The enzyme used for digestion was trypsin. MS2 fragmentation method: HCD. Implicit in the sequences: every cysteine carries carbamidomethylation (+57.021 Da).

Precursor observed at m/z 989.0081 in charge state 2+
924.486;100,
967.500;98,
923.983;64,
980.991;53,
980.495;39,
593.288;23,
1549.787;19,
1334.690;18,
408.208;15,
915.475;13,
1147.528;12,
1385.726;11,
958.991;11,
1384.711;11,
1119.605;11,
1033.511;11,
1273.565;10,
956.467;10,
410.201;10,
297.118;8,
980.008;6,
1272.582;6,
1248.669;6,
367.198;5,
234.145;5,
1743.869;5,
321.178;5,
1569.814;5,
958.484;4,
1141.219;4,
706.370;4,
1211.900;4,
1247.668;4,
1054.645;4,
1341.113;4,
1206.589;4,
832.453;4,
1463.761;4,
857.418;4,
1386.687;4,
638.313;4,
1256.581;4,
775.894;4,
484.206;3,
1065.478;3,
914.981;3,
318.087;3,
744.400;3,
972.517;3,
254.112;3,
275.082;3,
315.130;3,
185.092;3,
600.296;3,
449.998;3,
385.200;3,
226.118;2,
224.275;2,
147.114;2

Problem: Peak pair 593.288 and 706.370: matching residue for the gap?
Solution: The residue matching the gap of 113.082 is leucine or isoleucine (L/I), residue mass 113.084.

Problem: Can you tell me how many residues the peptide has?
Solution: 19 residues.

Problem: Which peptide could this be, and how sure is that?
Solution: [Carbamyl]-SPSLSQSQASRVLGQSSSK (confidence 0.99)

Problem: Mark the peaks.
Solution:
- 924.486: y18++ M+1
- 923.983: y18++
- 980.991: parent-NH3++ M+1
- 980.495: parent-NH3++
- 593.288: y6
- 1549.787: y15
- 1334.690: y13
- 408.208: y4
- 915.475: y18-NH3++
- 1385.726: b13 M+1
- 1384.711: b13
- 1119.605: y11
- 410.201: b4-H2O
- 297.118: b3-H2O
- 980.008: parent-H2O++
- 1248.669: y12 M+1
- 234.145: y2
- 1743.869: b17
- 321.178: y3
- 1569.814: b15
- 706.370: y7
- 1247.668: y12
- 914.981: y18-H2O++
- 315.130: b3
- 600.296: PSLSQS internal
- 147.114: y1

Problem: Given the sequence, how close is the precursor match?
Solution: Calculation gives m/z 989.0034, hence an error of +4.7 ppm.

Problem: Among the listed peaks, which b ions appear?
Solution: b3, b13, b15 and b17.

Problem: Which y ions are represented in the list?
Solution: y1, y2, y3, y4, y6, y7, y11, y12, y13, y15 and y18.

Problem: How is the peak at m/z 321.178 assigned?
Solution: Peak at m/z 321.178, assigned y3: the last 3 residues (SSK), charge 1+.